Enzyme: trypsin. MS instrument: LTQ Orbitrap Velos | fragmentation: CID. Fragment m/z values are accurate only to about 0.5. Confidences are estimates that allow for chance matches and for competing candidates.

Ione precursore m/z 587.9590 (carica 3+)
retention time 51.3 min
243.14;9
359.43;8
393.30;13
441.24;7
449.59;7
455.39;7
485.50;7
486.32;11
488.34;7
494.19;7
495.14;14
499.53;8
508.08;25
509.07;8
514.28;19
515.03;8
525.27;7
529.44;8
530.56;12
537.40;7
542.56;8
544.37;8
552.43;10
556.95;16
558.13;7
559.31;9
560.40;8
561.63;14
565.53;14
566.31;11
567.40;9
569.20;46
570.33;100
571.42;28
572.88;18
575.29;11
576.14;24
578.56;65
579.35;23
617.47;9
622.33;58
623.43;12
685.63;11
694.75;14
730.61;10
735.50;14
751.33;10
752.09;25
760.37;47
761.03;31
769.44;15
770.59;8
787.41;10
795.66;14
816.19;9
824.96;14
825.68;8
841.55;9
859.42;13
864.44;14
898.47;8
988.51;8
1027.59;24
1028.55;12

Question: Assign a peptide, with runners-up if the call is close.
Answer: LEDKPSVEEINDAFR [0.99]

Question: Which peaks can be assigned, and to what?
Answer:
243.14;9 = b2+
359.43;8 = none
393.30;13 = y3+
441.24;7 = none
449.59;7 = b8++
455.39;7 = none
485.50;7 = none
486.32;11 = b4+
488.34;7 = y8-H2O++
494.19;7 = none
495.14;14 = none
499.53;8 = none
508.08;25 = none
509.07;8 = none
514.28;19 = b9++
515.03;8 = none
525.27;7 = none
529.44;8 = none
530.56;12 = none
537.40;7 = none
542.56;8 = none
544.37;8 = none
552.43;10 = none
556.95;16 = none
558.13;7 = none
559.31;9 = none
560.40;8 = none
561.63;14 = none
565.53;14 = none
566.31;11 = none
567.40;9 = none
569.20;46 = none
570.33;100 = none
571.42;28 = none
572.88;18 = none
575.29;11 = none
576.14;24 = none
578.56;65 = none
579.35;23 = none
617.47;9 = none
622.33;58 = y5+
623.43;12 = y5+ isotope
685.63;11 = b12++
694.75;14 = none
730.61;10 = none
735.50;14 = y6+
751.33;10 = none
752.09;25 = none
760.37;47 = y13++
761.03;31 = none
769.44;15 = b7+
770.59;8 = b7+ isotope
787.41;10 = none
795.66;14 = none
816.19;9 = none
824.96;14 = y14++
825.68;8 = none
841.55;9 = none
859.42;13 = none
864.44;14 = y7+
898.47;8 = b8+
988.51;8 = none
1027.59;24 = b9+
1028.55;12 = b9+ isotope